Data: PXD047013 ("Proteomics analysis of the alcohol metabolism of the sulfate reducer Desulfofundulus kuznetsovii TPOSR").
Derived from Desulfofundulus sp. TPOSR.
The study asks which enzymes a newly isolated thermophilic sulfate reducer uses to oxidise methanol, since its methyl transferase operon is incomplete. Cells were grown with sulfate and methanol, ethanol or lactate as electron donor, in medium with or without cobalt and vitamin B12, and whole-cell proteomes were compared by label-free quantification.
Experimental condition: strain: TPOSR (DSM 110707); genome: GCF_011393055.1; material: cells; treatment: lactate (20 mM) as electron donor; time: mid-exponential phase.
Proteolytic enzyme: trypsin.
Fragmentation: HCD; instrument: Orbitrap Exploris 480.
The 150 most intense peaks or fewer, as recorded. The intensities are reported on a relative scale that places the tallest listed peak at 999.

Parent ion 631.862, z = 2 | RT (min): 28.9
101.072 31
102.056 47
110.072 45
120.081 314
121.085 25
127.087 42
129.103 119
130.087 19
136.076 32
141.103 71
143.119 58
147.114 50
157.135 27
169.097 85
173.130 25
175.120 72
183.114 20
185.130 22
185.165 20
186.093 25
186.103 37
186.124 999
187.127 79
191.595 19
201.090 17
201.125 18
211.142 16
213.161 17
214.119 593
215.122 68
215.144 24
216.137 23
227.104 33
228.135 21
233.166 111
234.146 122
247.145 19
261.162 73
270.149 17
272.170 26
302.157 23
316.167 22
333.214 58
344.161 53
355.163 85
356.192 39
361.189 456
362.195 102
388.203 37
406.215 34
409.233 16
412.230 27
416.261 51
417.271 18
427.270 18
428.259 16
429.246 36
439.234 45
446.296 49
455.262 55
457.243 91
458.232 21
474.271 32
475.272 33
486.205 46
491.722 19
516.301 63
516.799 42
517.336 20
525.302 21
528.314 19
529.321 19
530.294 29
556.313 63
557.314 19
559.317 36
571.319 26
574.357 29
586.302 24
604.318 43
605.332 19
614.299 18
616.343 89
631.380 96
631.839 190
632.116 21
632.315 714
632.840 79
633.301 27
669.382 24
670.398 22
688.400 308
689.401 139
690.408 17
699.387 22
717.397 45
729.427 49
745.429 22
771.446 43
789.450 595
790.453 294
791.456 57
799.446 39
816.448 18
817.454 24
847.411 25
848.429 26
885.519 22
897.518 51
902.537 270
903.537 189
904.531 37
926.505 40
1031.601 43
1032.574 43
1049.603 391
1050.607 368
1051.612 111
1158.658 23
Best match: NVFLTGGGALVSK
Confidence in the match: very strong
Calculated monoisotopic mass: 1261.7030 Da
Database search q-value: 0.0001
Measured neutral mass: 1261.709 Da
Ions assigned: 147.114 y1, 234.146 y2, 333.214 y3, 446.296 y4, 517.336 y5, 574.357 y6, 688.400 y8, 789.450 y9, 902.537 y10, 1049.603 y11, 525.302 y11++, 214.119 b2, 361.189 b3, 474.271 b4, 129.103 y1-H2O, 130.087 y1-NH3, 216.137 y2-H2O, 771.446 y9-H2O, 1031.601 y11-H2O, 1032.574 y11-NH3, 516.301 y11-H2O++, 344.161 b3-NH3, 457.243 b4-NH3, 186.124 a2, 157.135 int(AL-CO), 185.130 int(AL), 185.165 int(LV-CO), 213.161 int(LV), 233.166 int(FL-CO), 247.145 int(VF), 261.162 int(FL), 120.081 immonium F, 121.085 immonium F 13C, 187.127 a2 13C, 215.122 b2 13C, 362.195 b3 13C, 516.799 y11-H2O++ 13C, 689.401 y8 13C, 690.408 y8 13C2, 790.453 y9 13C, 791.456 y9 13C2, 903.537 y10 13C, 1050.607 y11 13C, 1051.612 y11 13C2